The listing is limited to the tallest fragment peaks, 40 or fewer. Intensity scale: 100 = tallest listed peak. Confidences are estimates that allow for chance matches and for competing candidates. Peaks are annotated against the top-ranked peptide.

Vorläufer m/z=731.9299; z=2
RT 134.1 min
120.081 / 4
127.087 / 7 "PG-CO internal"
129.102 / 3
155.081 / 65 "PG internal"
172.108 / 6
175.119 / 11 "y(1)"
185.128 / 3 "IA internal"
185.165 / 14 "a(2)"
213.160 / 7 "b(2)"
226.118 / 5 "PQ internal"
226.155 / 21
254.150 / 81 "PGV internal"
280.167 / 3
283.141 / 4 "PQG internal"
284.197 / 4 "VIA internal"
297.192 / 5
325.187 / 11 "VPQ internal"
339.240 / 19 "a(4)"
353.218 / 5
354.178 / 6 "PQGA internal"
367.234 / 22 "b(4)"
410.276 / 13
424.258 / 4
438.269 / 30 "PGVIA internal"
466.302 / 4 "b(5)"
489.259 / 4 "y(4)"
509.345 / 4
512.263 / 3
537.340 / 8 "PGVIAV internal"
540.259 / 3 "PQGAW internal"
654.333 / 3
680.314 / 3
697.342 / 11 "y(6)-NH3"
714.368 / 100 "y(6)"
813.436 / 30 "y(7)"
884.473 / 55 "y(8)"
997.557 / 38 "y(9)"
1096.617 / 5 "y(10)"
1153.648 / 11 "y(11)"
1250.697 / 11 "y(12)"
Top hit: VLPGVIAVPQGAWR - 99%
PTMs: none | Formula: C69H111N19O16 | Calculated mass: 1461.8456 Da | Explained intensity: 88% | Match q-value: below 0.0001 | Taxon: Proteus mirabilis | Order not fixed by the main ion series: V1-L2, P9-Q10, G11-W13

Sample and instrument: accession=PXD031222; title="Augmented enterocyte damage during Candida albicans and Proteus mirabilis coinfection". Species in the dataset: Candida albicans and Proteus mirabilis HI4320. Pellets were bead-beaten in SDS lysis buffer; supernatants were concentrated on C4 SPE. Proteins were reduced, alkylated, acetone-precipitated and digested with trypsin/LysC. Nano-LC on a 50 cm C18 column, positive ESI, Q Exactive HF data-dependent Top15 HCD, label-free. Recorded for this sample: strain: HI4320; medium: KBM cell culture medium; treatment: none (unconditioned medium); time: 5 h. The digestion used trypsin. The peptides were measured on Q Exactive HF.